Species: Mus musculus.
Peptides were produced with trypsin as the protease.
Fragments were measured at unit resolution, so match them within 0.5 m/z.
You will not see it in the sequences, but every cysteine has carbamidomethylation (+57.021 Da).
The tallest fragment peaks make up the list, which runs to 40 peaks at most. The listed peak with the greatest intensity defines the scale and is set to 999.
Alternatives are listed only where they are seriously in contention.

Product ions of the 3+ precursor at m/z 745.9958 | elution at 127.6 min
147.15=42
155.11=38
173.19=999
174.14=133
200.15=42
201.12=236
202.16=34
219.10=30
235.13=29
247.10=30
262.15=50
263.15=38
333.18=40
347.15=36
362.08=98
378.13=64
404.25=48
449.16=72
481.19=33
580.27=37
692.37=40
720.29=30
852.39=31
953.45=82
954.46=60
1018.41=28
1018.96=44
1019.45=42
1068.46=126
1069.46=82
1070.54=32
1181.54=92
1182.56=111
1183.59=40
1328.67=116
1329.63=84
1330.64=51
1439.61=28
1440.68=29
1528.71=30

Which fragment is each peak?
| m/z | ion |
|---|---|
| 147.15 | y1 |
| 173.19 | a2 |
| 201.12 | b2 |
| 262.15 | y2 |
| 333.18 | y3 |
| 404.25 | y4 |
| 692.37 | y6 |
| 852.39 | y7 |
| 953.45 | y8 |
| 954.46 | y8 isotope |
| 1018.41 | y17(2+) |
| 1068.46 | y9 |
| 1069.46 | y9 isotope |
| 1181.54 | y10 |
| 1328.67 | y11 |
| 1329.63 | y11 isotope |
| 1439.61 | y12-NH3 |
| 1440.68 | y12-NH3 isotope |

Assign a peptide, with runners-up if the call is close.
TVMDDFAQFLDTCCKAADK
Match probability: 99%

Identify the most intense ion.
At m/z 173.19 the ion is a2, which denotes the first 2 residues (TV), charge 1+, minus CO.

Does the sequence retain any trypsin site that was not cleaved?
1 (after K15).